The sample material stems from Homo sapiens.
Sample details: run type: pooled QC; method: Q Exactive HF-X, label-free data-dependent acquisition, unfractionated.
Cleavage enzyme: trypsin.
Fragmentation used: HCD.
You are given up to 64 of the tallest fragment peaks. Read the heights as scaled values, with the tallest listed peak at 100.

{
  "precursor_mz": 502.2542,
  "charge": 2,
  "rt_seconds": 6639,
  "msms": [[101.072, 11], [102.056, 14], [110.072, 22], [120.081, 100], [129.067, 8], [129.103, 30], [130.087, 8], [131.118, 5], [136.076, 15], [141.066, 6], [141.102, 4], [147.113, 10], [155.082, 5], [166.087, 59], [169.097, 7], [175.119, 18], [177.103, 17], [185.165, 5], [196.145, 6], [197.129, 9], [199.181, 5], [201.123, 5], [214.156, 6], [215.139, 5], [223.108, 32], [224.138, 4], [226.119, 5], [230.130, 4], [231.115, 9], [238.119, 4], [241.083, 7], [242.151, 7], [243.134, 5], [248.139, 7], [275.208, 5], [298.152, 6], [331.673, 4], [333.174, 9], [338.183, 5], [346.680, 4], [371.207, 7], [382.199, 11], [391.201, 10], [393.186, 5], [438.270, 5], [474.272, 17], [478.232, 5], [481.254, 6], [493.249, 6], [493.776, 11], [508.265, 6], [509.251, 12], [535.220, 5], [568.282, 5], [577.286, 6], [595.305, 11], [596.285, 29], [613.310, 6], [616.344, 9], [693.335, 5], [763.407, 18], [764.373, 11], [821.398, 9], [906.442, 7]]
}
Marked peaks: y1 at 166.087, y2 at 223.108, y4 at 391.201, y5 at 478.232, b5 at 613.310, b3-H2O at 371.207, b4-H2O at 508.265, b4-NH3 at 509.251, b5-H2O at 595.305, b5-NH3 at 596.285, b5-H2O++ at 298.152, b6-NH3 at 693.335, b6-H2O++ at 346.680, b7-NH3 at 764.373, b7-H2O++ at 382.199, b8-NH3 at 821.398, a1 at 101.072, a2 at 248.139, prec-H2O++ at 493.249, int(AG) at 129.067, int(PA-CO) at 141.102, int(PA) at 169.097, int(PAG) at 226.119, int(LHS) at 338.183, int(HSPA) at 393.186, imm(H) at 110.072, imm(F) at 120.081
Plausible peptides:
#1 QFLHSPAGF | firm
Molecular formula: C48H66N12O12 | Monoisotopic mass: 1002.4923 Da | Bonds covered: 4 of 8 | Source protein: Xin actin-binding repeat-containing protein 1 (XIRP1, Q702N8) | Location: 1813-1821